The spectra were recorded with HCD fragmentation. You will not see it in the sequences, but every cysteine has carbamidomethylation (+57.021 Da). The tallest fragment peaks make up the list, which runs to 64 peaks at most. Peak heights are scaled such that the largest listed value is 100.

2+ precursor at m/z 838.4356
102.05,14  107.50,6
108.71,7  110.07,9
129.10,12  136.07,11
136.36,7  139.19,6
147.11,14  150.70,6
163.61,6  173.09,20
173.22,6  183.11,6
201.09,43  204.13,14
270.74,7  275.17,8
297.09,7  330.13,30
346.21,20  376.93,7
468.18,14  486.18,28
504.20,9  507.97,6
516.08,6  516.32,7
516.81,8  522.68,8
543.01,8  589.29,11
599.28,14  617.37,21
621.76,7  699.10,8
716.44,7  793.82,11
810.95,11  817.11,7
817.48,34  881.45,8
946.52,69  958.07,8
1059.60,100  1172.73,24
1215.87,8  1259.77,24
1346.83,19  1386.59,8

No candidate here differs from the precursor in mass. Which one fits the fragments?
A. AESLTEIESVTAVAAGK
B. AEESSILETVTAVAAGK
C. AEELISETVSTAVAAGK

Choose B, AEESSILETVTAVAAGK. Match counts for b and y ions: 7 for A, 12 for B and 7 for C.

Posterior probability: 0.99
Peak labels:
147.11	y1
204.13	y2
275.17	y3
346.21	y4
516.32	y6
716.44	y8
817.48	y9
946.52	y10
1059.60	y11
201.09	b2
330.13	b3
504.20	b5
129.10	y1-H2O
486.18	b5-H2O
599.28	b6-H2O
173.09	a2
102.05	E immonium